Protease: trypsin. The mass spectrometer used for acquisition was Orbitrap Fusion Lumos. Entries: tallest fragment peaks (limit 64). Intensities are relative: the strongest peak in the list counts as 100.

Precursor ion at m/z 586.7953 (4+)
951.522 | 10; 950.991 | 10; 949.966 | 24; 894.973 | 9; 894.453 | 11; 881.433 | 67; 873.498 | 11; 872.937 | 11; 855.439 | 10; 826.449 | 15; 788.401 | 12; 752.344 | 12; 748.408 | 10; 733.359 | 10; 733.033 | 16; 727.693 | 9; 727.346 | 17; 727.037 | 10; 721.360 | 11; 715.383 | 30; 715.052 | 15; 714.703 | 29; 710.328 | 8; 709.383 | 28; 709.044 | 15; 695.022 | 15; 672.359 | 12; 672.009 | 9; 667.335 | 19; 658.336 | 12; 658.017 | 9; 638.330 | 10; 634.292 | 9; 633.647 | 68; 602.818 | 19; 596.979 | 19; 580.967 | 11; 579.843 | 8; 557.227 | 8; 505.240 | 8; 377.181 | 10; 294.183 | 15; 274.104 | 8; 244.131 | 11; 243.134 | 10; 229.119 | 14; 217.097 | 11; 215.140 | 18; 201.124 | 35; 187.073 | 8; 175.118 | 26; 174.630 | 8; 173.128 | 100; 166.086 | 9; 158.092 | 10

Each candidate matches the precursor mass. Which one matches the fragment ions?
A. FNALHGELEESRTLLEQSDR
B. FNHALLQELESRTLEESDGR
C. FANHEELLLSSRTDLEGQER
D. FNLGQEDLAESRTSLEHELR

FNALHGELEESRTLLEQSDR, candidate A.

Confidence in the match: 99%
Matched peaks: {"y1+": 175.118, "y3+": 377.181, "y4+": 505.240, "y10++": 602.818, "y11++": 667.335, "y13++": 788.401, "y15++": 881.433, "y16++": 949.966, "y16+++": 633.647, "y18+++": 695.022, "y19+++": 733.033, "y1-NH3+": 158.092, "y11-H2O++": 658.336, "b7-NH3+": 752.344}